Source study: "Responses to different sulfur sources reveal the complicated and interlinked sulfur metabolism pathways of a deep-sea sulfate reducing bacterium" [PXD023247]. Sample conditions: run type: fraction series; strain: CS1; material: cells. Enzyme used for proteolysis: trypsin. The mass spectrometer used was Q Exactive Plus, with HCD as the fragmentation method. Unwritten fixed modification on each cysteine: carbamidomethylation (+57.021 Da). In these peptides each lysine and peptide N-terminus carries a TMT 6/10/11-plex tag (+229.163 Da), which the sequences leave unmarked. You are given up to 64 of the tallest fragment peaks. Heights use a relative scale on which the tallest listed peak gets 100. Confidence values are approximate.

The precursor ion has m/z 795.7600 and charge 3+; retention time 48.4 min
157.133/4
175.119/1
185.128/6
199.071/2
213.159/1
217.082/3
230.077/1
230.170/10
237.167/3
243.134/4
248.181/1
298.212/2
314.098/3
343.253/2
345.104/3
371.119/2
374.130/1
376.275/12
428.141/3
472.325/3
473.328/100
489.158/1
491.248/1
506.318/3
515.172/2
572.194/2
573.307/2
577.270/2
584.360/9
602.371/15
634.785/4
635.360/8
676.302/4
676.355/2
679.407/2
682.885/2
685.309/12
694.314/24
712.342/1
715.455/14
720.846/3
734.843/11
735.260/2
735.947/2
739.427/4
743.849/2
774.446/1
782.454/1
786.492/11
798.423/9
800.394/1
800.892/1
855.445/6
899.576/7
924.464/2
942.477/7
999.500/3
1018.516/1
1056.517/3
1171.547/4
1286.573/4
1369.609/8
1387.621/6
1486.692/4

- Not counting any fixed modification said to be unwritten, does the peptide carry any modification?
  The answer is no.

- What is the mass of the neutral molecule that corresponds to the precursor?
  It comes to 2384.258 Da, via (m/z − 1.00728) × 3.

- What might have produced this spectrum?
  LYEYGSGGDDTVLALEPK
Match confidence: 0.99
Other contenders: none close

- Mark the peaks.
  {"internal LA-CO": 157.13, "internal LA": 185.13, "internal DT-H2O": 199.07, "internal VL": 213.16, "internal DT": 217.08, "internal GGD": 230.08, "cleaved tag": 230.17, "y2 2+": 237.17, "internal LE": 243.13, "internal LAL": 298.21, "b1": 343.25, "internal GGDD": 345.10, "y1": 376.28, "y2": 473.33, "b2": 506.32, "y3-H2O": 584.36, "y3": 602.37, "b3": 635.36, "y4": 715.46, "y5": 786.49, "b4": 798.42, "b5": 855.45, "y6": 899.58, "b6-H2O": 924.46, "b6": 942.48, "b7": 999.50, "b8": 1056.52, "b9": 1171.55, "b10": 1286.57, "b11-H2O": 1369.61, "b11": 1387.62, "b12": 1486.69}

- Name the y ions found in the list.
  y1, y2, y3, y4, y5 and y6.

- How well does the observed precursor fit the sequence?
  Calculation gives m/z 795.7578, hence an error of +2.7 ppm.

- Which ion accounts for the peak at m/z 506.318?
  m/z 506.318 is assigned as b2, that is, the first 2 residues (LY), charge 1+.